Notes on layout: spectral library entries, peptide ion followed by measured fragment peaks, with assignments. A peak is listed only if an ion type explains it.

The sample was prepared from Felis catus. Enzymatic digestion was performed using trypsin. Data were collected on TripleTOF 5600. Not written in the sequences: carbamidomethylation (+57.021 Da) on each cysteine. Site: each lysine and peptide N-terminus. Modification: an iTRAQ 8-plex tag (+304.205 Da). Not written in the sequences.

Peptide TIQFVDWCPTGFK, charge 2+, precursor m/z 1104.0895
375.201 73 int QFV
406.254 503 b1+
451.316 618 y1+
491.357 128 a2+
501.330 209 b2-H2O+
519.340 570 b2+
598.380 131 y2+
619.403 66 a3+
647.398 863 b3+
655.418 155 y3+
766.471 133 a4+
794.462 721 b4+
853.502 999 y5+
893.535 465 b5+
990.548 62 b6-H2O+
1008.582 557 b6+
1013.533 169 y6+
1095.576 120 prec-NH3++
1166.636 78 a7+
1194.645 184 b7+
1199.639 285 y7+
1314.637 202 y8+
1337.647 58 b8-NH3+
1354.663 377 b8+
1413.728 103 y9+
Reliability: 0.99

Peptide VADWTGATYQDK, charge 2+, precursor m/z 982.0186
136.076 25 imm(Y)
376.293 40 a1+
404.283 260 b1+
451.316 280 y1+
475.321 79 b2+
566.336 40 y2+
590.351 256 b3+
776.426 92 b4+
857.455 46 y4+
934.495 55 b6+
958.508 48 y5+
987.504 26 b7-H2O+
1005.531 70 b7+
1086.578 62 y7+
1106.577 27 b8+
1187.639 25 y8+
1373.703 52 y9+
1397.713 22 b10+
1488.738 42 y10+
1963.053 999 prec+
Reliability: 0.99